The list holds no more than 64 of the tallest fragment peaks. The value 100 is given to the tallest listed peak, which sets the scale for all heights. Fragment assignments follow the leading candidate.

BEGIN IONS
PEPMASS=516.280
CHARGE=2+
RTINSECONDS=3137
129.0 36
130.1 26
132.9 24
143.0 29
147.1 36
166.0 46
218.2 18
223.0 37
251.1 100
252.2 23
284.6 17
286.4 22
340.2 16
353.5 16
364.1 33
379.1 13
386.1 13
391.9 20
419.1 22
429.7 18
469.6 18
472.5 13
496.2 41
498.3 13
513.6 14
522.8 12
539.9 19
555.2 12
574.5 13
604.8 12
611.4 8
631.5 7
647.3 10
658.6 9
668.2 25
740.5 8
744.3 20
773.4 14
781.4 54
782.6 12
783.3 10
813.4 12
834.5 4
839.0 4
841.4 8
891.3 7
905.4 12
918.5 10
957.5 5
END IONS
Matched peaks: 147.1 (y1), 496.2 (y4), 611.4 (y5), 668.2 (y6), 781.4 (y7), 918.5 (y8), 251.1 (b2), 364.1 (b3), 129.0 (y1-18), 223.0 (a2), 782.6 (y7+i)
Proposed sequence: IHIGDTTFK
Certainty: 99%
Modifications: none | Explained intensity: 40% | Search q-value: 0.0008 | Neutral mass: 1030.545 Da | Residues the ladder does not order: T6-F8

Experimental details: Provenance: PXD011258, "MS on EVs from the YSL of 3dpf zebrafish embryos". Organism(s): Danio rerio. Digestion was done with trypsin. Instrument = LTQ Orbitrap; fragmentation = HCD. Low-resolution MS/MS; allow 0.5 m/z on fragment masses.